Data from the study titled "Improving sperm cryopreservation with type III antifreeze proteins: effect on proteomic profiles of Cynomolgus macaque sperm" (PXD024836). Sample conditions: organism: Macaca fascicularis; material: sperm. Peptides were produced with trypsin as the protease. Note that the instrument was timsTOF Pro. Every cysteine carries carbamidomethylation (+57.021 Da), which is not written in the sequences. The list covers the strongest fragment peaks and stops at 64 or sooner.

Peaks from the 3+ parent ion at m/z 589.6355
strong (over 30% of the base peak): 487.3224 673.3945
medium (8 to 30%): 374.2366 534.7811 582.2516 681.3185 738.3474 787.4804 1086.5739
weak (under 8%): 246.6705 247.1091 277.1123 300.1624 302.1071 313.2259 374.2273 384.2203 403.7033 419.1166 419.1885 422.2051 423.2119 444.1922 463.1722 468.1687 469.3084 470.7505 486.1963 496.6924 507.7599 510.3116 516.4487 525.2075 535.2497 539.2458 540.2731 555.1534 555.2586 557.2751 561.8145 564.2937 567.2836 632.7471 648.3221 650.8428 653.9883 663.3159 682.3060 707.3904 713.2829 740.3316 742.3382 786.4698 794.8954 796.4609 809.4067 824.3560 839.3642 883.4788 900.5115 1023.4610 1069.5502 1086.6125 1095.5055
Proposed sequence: AAFEYVGENIWLGGIK
Certainty: 90%
Modifications: none
Chemical formula: C84H123N19O23
Mass error: -10.9 ppm
Share of listed intensity explained: 48%
Cleavages seen: 9 of 15
Precursor neutral mass: 1765.885 Da
Order taken from the database: A1-E4, G13-K16
Ions assigned: {"673.3945": "y6", "487.3224": "y5", "374.2366": "y4", "681.3185": "b6", "1086.5739": "y10", "582.2516": "b5", "534.7811": "y10-18(2+)", "738.3474": "b7", "786.4698": "y7", "1069.5502": "y10-17", "419.1885": "b4", "900.5115": "y8", "663.3159": "b6-18", "539.2458": "internal FEYV"}